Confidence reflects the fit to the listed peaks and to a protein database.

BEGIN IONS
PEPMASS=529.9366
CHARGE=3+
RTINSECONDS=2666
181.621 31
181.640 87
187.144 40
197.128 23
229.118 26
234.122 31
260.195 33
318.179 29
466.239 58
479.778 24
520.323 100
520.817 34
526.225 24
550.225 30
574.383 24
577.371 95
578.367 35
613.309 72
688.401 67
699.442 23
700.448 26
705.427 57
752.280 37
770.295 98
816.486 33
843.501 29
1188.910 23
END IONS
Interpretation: EDHSVSDLQGFIIK - probable, 90%
Modifications: none
Molecular formula: C70H110N18O24
Mass error: -3.8 ppm
Bonds covered: 5 of 13
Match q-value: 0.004
Species: Saccharomyces cerevisiae
Neutral mass: 1586.788 Da
Order taken from the database: E1-D7, G10-F11, I13-K14
Annotated peaks: 187.144 y3 2+ | 229.118 int. DL | 260.195 y2 | 318.179 int. GFI | 526.225 b10-NH3 2+ | 550.225 b5-H2O | 577.371 y5 | 688.401 y6-NH3 | 705.427 y6 | 752.280 b7-H2O | 770.295 b7

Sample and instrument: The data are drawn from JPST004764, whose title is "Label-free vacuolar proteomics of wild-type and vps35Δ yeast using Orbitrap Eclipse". The sample was prepared from Saccharomyces cerevisiae. Recorded for this sample: strain: BY4741; material: isolated vacuoles; genotype: vps35 deletion; time: stationary phase. Proteins were subjected to digestion with trypsin. The instrument was Orbitrap Eclipse, and the fragmentation method was HCD.